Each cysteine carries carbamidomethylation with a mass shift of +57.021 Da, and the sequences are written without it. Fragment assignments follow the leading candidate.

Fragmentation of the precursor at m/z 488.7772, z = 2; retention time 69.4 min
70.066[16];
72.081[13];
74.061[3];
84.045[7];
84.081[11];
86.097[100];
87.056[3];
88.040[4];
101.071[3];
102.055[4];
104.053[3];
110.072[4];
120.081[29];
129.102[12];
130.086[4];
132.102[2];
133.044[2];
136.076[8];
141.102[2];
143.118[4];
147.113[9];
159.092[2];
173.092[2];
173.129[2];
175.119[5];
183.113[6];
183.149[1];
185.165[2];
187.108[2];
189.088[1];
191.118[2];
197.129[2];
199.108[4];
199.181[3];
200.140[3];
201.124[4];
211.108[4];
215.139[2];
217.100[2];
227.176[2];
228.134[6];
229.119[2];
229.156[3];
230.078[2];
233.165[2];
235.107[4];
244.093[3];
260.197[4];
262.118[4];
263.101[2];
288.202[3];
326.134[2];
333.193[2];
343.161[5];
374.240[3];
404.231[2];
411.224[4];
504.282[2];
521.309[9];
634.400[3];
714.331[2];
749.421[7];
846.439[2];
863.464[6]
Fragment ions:
  84.081 K-NH3 immonium
  86.097 L/I immonium
  87.056 N immonium
  88.040 D immonium
  120.081 F immonium
  129.102 y1-H2O
  130.086 y1-NH3
  147.113 y1
  200.140 a2
  201.124 internal-DI-CO
  211.108 b2-NH3
  228.134 b2
  229.119 internal-DI
  230.078 internal-ND
  260.197 y2
  262.118 internal-FN
  326.134 b3-NH3
  343.161 b3
  374.240 y3
  504.282 y4-NH3
  521.309 y4
  749.421 y6
  846.439 y7-NH3
  863.464 y7
Assignment: LNDIFNLK
Est. probability: 0.99
Alternatives: n/a
Formula: C45H73N11O13
Calculated monoisotopic mass: 975.5389 Da
Error: +0.9 ppm
Protein: Importin beta (GL50803_0015106, A8B9C0)
Location: 653-660
Species: Giardia intestinalis
Neutral mass: 975.540 Da
Residues the ladder does not order: none

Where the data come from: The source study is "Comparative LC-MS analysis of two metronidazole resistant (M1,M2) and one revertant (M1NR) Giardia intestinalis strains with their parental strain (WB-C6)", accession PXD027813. The sample was obtained from Giardia lamblia ATCC 50803. Trophozoites grown to 80% confluence in TYI-S-33, PBS-washed pellets lysed in octyl glucopyranoside/6 M urea, reduced, alkylated, on-filter trypsin digest; label-free 150 min C18 reversed-phase gradient on Q Exactive Plus Orbitrap. Conditions of this sample: material: trophozoite cells; medium: TYI-S-33; strain: WB-C6; genotype: parental, metronidazole sensitive. For digestion, trypsin was used. The fragmentation method was HCD, and the measurements were made on Q Exactive Plus.